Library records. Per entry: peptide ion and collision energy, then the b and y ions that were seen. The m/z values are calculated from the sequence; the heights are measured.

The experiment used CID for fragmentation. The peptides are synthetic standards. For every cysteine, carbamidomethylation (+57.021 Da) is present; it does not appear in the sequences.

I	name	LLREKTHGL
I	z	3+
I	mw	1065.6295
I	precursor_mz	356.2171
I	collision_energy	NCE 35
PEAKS
132.102   3% <y1+>
189.123   7% <y2+>
192.142   1% <b3++>
214.119   1% <y4++>
227.175   2% <b2+>
256.663   1% <b4++>
278.166   11% <y5++>
320.711   2% <b5++>
326.182   2% <y3+>
371.235   1% <b6++>
383.277   2% <b3+>
420.738   20% <y7++>
427.230   3% <y4+>
439.764   29% <b7++>
468.275   38% <b8++>
477.280   100% <y8++>
512.319   2% <b4+>
555.325   1% <y5+>
640.414   1% <b5+>
684.367   1% <y6+>
741.462   1% <b6+>
$$$$

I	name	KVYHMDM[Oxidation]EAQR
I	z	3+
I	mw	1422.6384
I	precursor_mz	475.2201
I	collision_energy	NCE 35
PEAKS
175.119   10% <y1+>
196.121   1% <b3++>
228.171   2% <b2+>
252.132   2% <y4++>
264.650   5% <b4++>
303.178   9% <y2+>
325.650   8% <y5++>
330.170   4% <b5++>
374.215   26% <y3+>
383.163   10% <y6++>
387.684   31% <b6++>
391.234   6% <b3+>
448.684   66% <y7++>
503.257   31% <y4+>
517.213   30% <y8++>
525.723   19% <b8++>
528.293   53% <b4+>
561.241   22% <b9++>
598.745   58% <y9++>
625.271   10% <b10++>
648.279   100% <y10++>
650.293   24% <y5+>
659.333   5% <b5+>
765.320   15% <y6+>
774.360   2% <b6+>
896.360   8% <y7+>
921.396   1% <b7+>
1033.419   1% <y8+>
1050.438   1% <b8+>
1121.475   1% <b9+>
$$$$

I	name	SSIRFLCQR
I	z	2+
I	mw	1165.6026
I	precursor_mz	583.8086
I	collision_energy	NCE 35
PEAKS
175.071   15% <b2+>
175.119   15% <y1+>
288.155   2% <b3+>
296.166   1% <b5++>
303.178   10% <y2+>
352.708   1% <b6++>
362.184   1% <y5++>
432.723   5% <b7++>
440.235   10% <y6++>
444.257   35% <b4+>
463.208   33% <y3+>
496.753   15% <b8++>
496.777   15% <y7++>
576.292   46% <y4+>
591.325   7% <b5+>
704.409   57% <b6+>
723.361   100% <y5+>
864.440   31% <b7+>
879.462   1% <y6+>
992.498   51% <b8+>
992.546   51% <y7+>
1079.578   1% <y8+>
$$$$

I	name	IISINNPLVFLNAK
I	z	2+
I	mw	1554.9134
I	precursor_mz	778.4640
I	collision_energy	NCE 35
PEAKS
218.150   1% <y2+>
227.175   1% <b2+>
314.207   1% <b3+>
332.193   4% <y3+>
427.292   2% <b4+>
445.277   7% <y4+>
508.300   1% <y9++>
541.334   3% <b5+>
592.345   39% <y5+>
621.864   3% <y11++>
655.377   27% <b6+>
665.380   28% <y12++>
691.414   8% <y6+>
752.430   4% <b7+>
804.498   2% <y7+>
865.514   1% <b8+>
901.551   100% <y8+>
964.583   5% <b9+>
1015.594   15% <y9+>
1111.651   3% <b10+>
1129.636   15% <y10+>
1224.735   2% <b11+>
1242.720   1% <y11+>
1329.753   12% <y12+>
1338.778   1% <b12+>
1409.815   1% <b13+>
$$$$

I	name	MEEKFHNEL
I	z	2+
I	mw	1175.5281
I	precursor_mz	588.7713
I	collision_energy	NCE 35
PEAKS
261.090   25% <b2+>
261.145   25% <y2+>
330.161   1% <y5++>
375.187   9% <y3+>
390.133   12% <b3+>
394.208   1% <y6++>
401.681   2% <b6++>
458.703   45% <b7++>
458.730   45% <y7++>
512.246   14% <y4+>
518.228   5% <b4+>
523.224   100% <b8++>
523.251   100% <y8++>
659.315   17% <y5+>
665.296   8% <b5+>
787.410   14% <y6+>
802.355   35% <b6+>
916.398   50% <b7+>
916.452   50% <y7+>
1045.441   10% <b8+>
1045.495   10% <y8+>
$$$$

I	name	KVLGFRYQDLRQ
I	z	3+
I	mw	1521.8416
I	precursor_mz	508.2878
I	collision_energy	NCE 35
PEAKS
147.076   1% <y1+>
152.092   1% <y2++>
171.131   1% <b3++>
228.171   2% <b2+>
266.148   1% <y4++>
273.176   1% <b5++>
303.178   1% <y2+>
330.177   1% <y5++>
341.255   2% <b3+>
351.227   1% <b6++>
398.276   1% <b4+>
411.709   1% <y6++>
416.262   33% <y3+>
496.787   6% <b8++>
531.289   1% <y4+>
545.345   1% <b5+>
554.301   21% <b9++>
563.294   3% <y8++>
591.804   15% <y9++>
648.346   63% <y10++>
659.347   1% <y5+>
688.893   49% <b11++>
697.881   100% <y11++>
701.446   1% <b6+>
822.410   1% <y6+>
864.509   1% <b7+>
978.512   1% <y7+>
992.568   1% <b8+>
$$$$

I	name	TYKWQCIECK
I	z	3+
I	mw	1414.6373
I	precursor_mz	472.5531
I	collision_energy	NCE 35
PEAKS
147.113   1% <y1+>
197.110   1% <b3++>
265.118   7% <b2+>
275.139   1% <y4++>
290.150   1% <b4++>
307.143   3% <y2+>
354.179   2% <b5++>
355.154   3% <y5++>
393.213   1% <b3+>
419.183   2% <y6++>
434.195   5% <b6++>
436.186   7% <y3+>
490.737   1% <b7++>
512.223   2% <y7++>
549.270   7% <y4+>
555.258   1% <b8++>
576.270   100% <y8++>
579.293   1% <b4+>
635.273   1% <b9++>
657.802   28% <y9++>
707.351   1% <b5+>
709.301   6% <y5+>
837.359   1% <y6+>
867.382   1% <b6+>
980.466   1% <b7+>
1023.439   1% <y7+>
1109.508   1% <b8+>
$$$$